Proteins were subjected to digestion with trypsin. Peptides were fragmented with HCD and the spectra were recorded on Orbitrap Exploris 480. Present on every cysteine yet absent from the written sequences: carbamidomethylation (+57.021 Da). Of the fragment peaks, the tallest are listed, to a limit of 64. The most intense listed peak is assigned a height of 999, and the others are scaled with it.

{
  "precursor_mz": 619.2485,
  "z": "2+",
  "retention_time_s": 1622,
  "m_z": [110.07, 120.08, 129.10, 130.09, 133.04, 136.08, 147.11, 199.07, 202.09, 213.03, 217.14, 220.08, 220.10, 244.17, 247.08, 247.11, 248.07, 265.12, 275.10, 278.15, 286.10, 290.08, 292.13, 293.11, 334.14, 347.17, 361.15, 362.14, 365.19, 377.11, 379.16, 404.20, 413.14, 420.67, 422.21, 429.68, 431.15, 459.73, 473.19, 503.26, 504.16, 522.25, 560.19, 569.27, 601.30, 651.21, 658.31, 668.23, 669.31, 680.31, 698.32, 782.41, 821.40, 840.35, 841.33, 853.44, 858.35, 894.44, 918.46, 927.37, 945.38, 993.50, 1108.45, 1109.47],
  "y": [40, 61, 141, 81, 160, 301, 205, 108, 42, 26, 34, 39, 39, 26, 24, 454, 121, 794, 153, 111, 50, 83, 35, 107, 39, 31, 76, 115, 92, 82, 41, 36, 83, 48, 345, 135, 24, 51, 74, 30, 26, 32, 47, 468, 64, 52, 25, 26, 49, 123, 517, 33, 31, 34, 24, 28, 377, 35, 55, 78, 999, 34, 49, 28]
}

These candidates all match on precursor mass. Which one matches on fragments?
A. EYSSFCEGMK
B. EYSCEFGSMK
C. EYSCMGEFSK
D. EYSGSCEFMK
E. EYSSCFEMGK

Candidate B. Matched fragment ions of the b and y series: 8 for A, 12 for B, 8 for C, 8 for D and 7 for E.

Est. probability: 99%
Ion assignments:
120.08  imm F
129.10  y1-H2O
130.09  y1-NH3
133.04  imm C(cam)
136.08  imm Y
147.11  y1
220.08  int(SC-CO)
248.07  int(SC)
265.12  a2
275.10  b2-H2O
278.15  y2
290.08  int(CE)
292.13  int(FGS)
293.11  b2
334.14  int(EFG)
347.17  y3-H2O
362.14  b3-H2O
365.19  y3
377.11  int(SCE)
404.20  y4-H2O
420.67  y7-H2O^2
422.21  y4
429.68  y7^2
473.19  y8^2
569.27  y5
651.21  b5-H2O
680.31  y6-H2O
698.32  y6
858.35  y7
927.37  y8-H2O
945.38  y8
1108.45  y9